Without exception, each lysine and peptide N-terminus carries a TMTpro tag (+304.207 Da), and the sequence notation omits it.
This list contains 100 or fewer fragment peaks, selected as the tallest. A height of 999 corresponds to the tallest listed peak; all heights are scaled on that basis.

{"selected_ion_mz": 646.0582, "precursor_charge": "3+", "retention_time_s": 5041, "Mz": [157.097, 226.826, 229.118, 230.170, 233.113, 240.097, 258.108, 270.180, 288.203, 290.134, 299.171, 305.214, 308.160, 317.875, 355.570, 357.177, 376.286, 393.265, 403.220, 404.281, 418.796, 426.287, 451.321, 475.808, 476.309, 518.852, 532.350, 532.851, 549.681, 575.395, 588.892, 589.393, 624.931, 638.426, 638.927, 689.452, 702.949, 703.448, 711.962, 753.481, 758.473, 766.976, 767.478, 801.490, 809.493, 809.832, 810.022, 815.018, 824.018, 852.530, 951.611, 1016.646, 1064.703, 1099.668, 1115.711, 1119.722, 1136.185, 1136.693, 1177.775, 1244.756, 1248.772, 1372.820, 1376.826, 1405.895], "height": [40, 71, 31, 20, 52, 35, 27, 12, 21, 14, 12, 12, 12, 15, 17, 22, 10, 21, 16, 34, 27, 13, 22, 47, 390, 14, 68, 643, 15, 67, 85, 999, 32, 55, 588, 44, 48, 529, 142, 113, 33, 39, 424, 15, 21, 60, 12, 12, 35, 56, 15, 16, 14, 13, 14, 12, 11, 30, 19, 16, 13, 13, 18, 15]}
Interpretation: VKDIIVEQLGVD [99%]
Modified residues: only the fixed ones | Elemental formula: C75[13C]14H152N16[15N]4O26 | Monoisotopic mass: 1935.1538 Da | Bonds covered: 10 of 11 | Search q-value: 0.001 | Measured neutral mass: 1935.153 Da | Specificity: one end was not made by the enzyme
Peak identities: 157.097 [internal-GV], 229.118 [internal-DI], 233.113 [y2], 240.097 [internal-EQ-H2O], 258.108 [internal-EQ], 270.180 [internal-LGV], 290.134 [y3], 299.171 [internal-QLG], 305.214 [intact tag], 357.177 [internal-VEQ], 376.286 [a1], 403.220 [y4], 404.281 [b1], 418.796 [b2 2+], 476.309 [b3 2+], 532.851 [b4 2+], 589.393 [b5 2+], 638.927 [b6 2+], 703.448 [b7 2+], 758.473 [b8-H2O 2+], 767.478 [b8 2+], 815.018 [b9-H2O 2+], 824.018 [b9 2+], 852.530 [b10 2+], 951.611 [b3], 1064.703 [b4], 1177.775 [b5], 1405.895 [b7]

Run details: Peptides were generated by digestion with trypsin. Which instrument? Orbitrap Fusion Lumos.